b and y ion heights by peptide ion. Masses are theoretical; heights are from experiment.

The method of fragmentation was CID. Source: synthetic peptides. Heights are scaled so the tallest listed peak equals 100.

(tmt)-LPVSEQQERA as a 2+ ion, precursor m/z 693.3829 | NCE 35
BEGIN PEAKS
246.156		3 = y2
316.162		3 = y5²⁺
343.254		39 = b1
375.199		1 = y3
440.307		2 = b2
503.257		2 = y4
522.259		5 = y9²⁺
539.375		6 = b3
626.407		3 = b4
631.316		11 = y5
648.859		16 = b9²⁺
755.450		11 = b5
760.358		1 = y6
847.390		7 = y7
883.509		5 = b6
946.459		2 = y8
1011.567		3 = b7
1043.512		100 = y9
1140.610		7 = b8
END PEAKS

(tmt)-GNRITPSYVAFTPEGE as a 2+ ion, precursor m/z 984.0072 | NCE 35
BEGIN PEAKS
334.124		1 = y3
401.235		1 = b2
431.177		46 = y4
532.225		18 = y5
557.336		4 = b3
559.811		14 = b8²⁺
609.346		25 = b9²⁺
644.864		80 = b10²⁺
670.420		4 = b4
679.293		3 = y6
718.398		76 = b11²⁺
750.330		4 = y7
768.922		100 = b12²⁺
771.467		21 = b5
817.449		2 = b13²⁺
849.399		3 = y8
868.520		4 = b6
881.970		66 = b14²⁺
910.481		24 = b15²⁺
955.552		6 = b7
1118.616		17 = b8
1196.547		7 = y11
1217.684		37 = b9
1288.721		38 = b10
1435.790		40 = b11
1536.837		72 = b12
1566.780		1 = y14
END PEAKS

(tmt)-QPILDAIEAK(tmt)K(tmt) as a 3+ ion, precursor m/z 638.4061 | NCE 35
BEGIN PEAKS
358.229		39 = b1
367.270		3 = y2²⁺
376.276		11 = y1
402.789		26 = y3²⁺
455.282		1 = b2
467.310		8 = y4²⁺
523.852		3 = y5²⁺
559.371		60 = y6²⁺
568.366		8 = b3
616.884		7 = y7²⁺
673.426		13 = y8²⁺
681.450		4 = b4
729.968		4 = y9²⁺
733.534		5 = y2
769.471		17 = b10²⁺
778.495		100 = y10²⁺
796.477		34 = b5
804.571		8 = y3
867.514		7 = b6
933.613		9 = y4
980.598		4 = b7
1046.697		3 = y5
1109.640		5 = b8
1117.734		3 = y6
1180.677		3 = b9
1232.761		1 = y7
1345.846		1 = y8
END PEAKS

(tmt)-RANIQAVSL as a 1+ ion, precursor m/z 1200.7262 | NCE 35
BEGIN PEAKS
386.271		13 = b1
457.308		4 = b2
571.351		27 = b3
630.382		2 = y6
684.435		29 = b4
812.494		36 = b5
815.462		2 = y8
883.531		36 = b6
982.600		69 = b7
1069.632		100 = b8
END PEAKS

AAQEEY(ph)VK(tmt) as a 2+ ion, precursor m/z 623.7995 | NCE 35
BEGIN PEAKS
271.140		7 = b3
376.276		100 = y1
400.183		18 = b4
424.212		9 = y4²⁺
475.344		58 = y2
488.733		6 = y5²⁺
529.225		24 = b5
552.762		57 = y6²⁺
588.281		33 = y7²⁺
718.374		58 = y3
772.255		33 = b6
847.416		23 = y4
871.323		44 = b7
976.459		11 = y5
END PEAKS

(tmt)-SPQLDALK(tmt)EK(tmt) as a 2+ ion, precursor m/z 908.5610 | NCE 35
BEGIN PEAKS
317.202		12 = b1
376.276		13 = y1
505.318		7 = y2
523.852		37 = y5²⁺
542.314		8 = b3
581.366		2 = y6²⁺
637.908		4 = y7²⁺
655.398		9 = b4
656.405		6 = b8²⁺
720.927		17 = b9²⁺
750.464		100 = y9²⁺
770.425		72 = b5
841.462		6 = b6
862.576		14 = y3
954.546		7 = b7
975.660		6 = y4
1046.697		65 = y5
1161.724		15 = y6
1274.808		7 = y7
1311.804		8 = b8
1402.867		2 = y8
1440.846		12 = b9
1499.920		33 = y9
END PEAKS

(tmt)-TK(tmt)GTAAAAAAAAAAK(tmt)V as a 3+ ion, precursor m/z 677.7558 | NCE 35
BEGIN PEAKS
475.344		17 = y2
494.813		8 = b6²⁺
530.332		11 = b7²⁺
546.381		23 = y3
565.850		21 = b8²⁺
601.369		47 = b9²⁺
617.418		23 = y4
636.887		100 = b10²⁺
688.456		17 = y5
707.925		65 = b12²⁺
743.443		55 = b13²⁺
759.493		14 = y6
778.962		29 = b14²⁺
830.530		8 = y7
901.567		5 = y8
972.604		2 = y9
END PEAKS

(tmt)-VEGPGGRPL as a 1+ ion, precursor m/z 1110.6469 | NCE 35
BEGIN PEAKS
329.239		2 = b1
385.256		1 = y3
458.281		9 = b2
499.299		1 = y5
515.303		5 = b3
596.352		5 = y6
653.373		100 = y7
669.377		5 = b5
726.398		7 = b6
782.416		3 = y8
882.500		50 = b7
979.552		6 = b8
END PEAKS